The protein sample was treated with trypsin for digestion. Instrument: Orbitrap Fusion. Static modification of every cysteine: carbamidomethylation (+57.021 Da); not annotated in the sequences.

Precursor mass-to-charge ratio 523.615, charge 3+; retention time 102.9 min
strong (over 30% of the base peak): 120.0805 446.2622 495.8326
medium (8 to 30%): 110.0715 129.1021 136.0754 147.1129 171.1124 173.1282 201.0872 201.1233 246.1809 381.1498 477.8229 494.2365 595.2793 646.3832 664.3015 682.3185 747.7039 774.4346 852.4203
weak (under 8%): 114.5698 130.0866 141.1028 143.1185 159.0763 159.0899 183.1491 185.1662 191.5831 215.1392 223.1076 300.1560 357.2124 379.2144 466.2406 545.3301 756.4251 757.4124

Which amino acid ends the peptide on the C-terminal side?
K, that is, lysine.

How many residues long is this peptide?
16 residues in total.

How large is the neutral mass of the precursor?
Subtract 1.00728 from the m/z and multiply the result by 3: 1567.823 Da.

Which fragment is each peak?
imm. H = 110.07, y1-18 = 129.10, y1-17 = 130.09, int. LG-28 = 143.12, y1 = 147.11, int. LG = 171.11, int. SL-28 = 173.13, int. AE = 201.09, int. SL = 201.12, int. LT = 215.14, y2 = 246.18, int. VAE = 300.16, y3-18 = 357.21, b4 = 381.15, y4 = 446.26, a5 = 466.24, b5 = 494.24, y5 = 545.33, b6 = 595.28, y6 = 646.38, b7-18 = 664.30, b7 = 682.32, y8-18 = 756.43, y8-17 = 757.41, y8 = 774.43, b9 = 852.42

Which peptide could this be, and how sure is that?
* DGAHLTSLGATVAEVK - 99%

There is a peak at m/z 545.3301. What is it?
For m/z 545.3301, the assignment is y5: the last 5 residues (VAEVK), charge 1+.